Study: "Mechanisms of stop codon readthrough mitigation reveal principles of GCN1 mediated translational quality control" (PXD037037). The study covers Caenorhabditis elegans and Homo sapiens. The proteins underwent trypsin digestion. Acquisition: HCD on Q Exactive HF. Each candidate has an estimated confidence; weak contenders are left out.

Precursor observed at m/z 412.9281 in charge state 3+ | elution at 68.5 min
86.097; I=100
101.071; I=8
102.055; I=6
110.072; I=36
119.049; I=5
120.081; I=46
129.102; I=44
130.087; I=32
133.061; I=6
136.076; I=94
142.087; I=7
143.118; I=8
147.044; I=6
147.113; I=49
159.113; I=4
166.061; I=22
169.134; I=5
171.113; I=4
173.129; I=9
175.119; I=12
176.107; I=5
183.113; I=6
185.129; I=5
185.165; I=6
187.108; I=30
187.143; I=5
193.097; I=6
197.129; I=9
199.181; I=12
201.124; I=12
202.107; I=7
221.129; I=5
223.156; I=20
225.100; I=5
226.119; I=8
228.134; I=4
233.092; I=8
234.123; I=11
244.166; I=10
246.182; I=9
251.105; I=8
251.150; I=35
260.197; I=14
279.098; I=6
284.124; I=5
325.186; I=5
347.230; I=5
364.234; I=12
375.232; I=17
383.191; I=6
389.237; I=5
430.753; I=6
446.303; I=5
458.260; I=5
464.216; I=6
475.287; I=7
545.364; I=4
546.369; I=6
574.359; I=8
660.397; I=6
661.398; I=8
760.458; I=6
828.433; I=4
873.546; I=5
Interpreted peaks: imm. L/I at 86.097 | imm. Q at 101.071 | imm. H at 110.072 | y1-H2O at 129.102 | y1-NH3 at 130.087 | y1 at 147.113 | a2 at 223.156 | y2 at 246.182 | b2 at 251.150 | y3 at 347.230 | b3 at 364.234 | y9+++ at 375.232 | y4-NH3 at 458.260 | y4 at 475.287 | y5 at 574.359 | y6 at 760.458 | y7 at 873.546
Call: IHILK[Carboxymethyl]VQTVK
Confidence: likely, 75%
Precursor neutral mass: 1235.762 Da